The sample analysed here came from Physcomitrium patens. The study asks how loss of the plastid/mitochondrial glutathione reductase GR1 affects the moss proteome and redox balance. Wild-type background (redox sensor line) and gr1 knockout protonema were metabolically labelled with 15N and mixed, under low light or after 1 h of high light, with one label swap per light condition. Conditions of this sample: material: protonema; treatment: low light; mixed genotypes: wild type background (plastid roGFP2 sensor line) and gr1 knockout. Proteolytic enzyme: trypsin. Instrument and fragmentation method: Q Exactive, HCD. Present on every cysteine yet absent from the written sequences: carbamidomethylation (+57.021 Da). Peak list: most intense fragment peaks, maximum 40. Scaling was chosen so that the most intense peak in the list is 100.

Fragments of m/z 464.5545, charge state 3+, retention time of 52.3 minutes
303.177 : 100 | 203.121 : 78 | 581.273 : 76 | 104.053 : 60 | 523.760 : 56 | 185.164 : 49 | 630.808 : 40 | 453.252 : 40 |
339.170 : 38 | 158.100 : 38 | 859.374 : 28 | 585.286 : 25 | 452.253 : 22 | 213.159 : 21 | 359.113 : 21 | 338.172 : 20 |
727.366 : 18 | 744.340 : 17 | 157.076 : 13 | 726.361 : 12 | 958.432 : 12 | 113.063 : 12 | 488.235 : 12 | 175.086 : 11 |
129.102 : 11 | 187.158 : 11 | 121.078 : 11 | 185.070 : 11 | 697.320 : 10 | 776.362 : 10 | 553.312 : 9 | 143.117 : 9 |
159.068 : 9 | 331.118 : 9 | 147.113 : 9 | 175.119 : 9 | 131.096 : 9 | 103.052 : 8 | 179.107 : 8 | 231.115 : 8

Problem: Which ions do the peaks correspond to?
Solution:
175.119: y1
303.177: y2
776.362: y6
523.760: y8^2
581.273: y9^2
630.808: y10^2
231.115: b2
203.121: a2
104.053: Imm-M

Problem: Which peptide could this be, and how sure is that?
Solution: MVDNRPFNDQR
Match confidence: firm, 99%

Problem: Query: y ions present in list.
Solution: y1, y2, y6, y8, y9 and y10.

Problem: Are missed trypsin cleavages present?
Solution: No site was missed.

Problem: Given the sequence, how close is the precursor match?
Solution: Calculation gives m/z 464.5543, hence an error of +0.4 ppm.